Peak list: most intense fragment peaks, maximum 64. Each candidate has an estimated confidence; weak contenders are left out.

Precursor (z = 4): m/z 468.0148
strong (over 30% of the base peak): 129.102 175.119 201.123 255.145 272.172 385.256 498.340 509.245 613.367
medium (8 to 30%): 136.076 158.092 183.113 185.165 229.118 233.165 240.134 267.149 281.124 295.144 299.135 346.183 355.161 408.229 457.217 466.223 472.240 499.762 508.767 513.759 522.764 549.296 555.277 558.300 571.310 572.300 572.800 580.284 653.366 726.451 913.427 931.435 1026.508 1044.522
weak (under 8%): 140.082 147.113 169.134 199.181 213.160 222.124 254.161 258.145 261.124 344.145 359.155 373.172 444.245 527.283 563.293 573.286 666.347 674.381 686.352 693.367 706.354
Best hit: EKDSIKDDIVIDLLPR
Estimated probability: 99%
Close rivals: nothing close
PTMs: none; Theoretical neutral mass: 1868.0255 Da; Cleavages seen: 11 of 15; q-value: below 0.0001; Source protein: Recombination-associated protein RdgC (rdgC, B6EK88); Species: Aliivibrio salmonicida; Residues whose order the peaks leave open: E1-K2, S4-I5, K6-D8
Peaks accounted for: 613.367 is y(5)+; 272.172 is y(2)+; 498.340 is y(4)+; 385.256 is y(3)+; 175.119 is y(1)+; 255.145 is y(2)-NH3+; 201.123 is int(SI); 726.451 is y(6)+; 229.118 is int(DI); 240.134 is b(2)-H2O+; 457.217 is b(8)-H2O++; 472.240 is int(IKDD); 1044.522 is b(9)+; 466.223 is b(8)++; 913.427 is b(8)-H2O+; 1026.508 is b(9)-H2O+; 555.277 is b(5)-H2O+; 522.764 is b(9)++; 931.435 is b(8)+; 513.759 is b(9)-H2O++; 355.161 is b(3)-H2O+; 158.092 is y(1)-NH3+; 185.165 is int(IV-CO); 572.800 is b(10)++ iso1; 572.300 is b(10)++; 183.113 is int(SI-H2O); 444.245 is int(KDSI); 686.352 is b(12)++; 213.160 is int(IV); 373.172 is b(3)+; 258.145 is b(2)+; 359.155 is int(KDD); 563.293 is b(10)-H2O++; 254.161 is y(2)-H2O+; 573.286 is b(5)+; 344.145 is int(DDI)
Likely also present: FFIPSNLAYGNR (3+, m/z 466.91): 295.144 is b(2)+; 346.183 is y(3)+; 408.229 is b(3)+; 509.245 is y(4)+; 580.284 is y(5)+; 693.367 is y(6)+; 706.354 is b(6)+

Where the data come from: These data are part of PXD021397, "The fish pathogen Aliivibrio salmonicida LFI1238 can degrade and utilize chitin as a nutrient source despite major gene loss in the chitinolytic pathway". This one is from Aliivibrio salmonicida LFI1238. Conditions of this sample: strain: LFI1238; medium: minimal medium with 1% beta-chitin as sole carbon source; time: mid-exponential phase. Digestion was done with trypsin. Fragmentation by HCD; spectra measured on Q Exactive.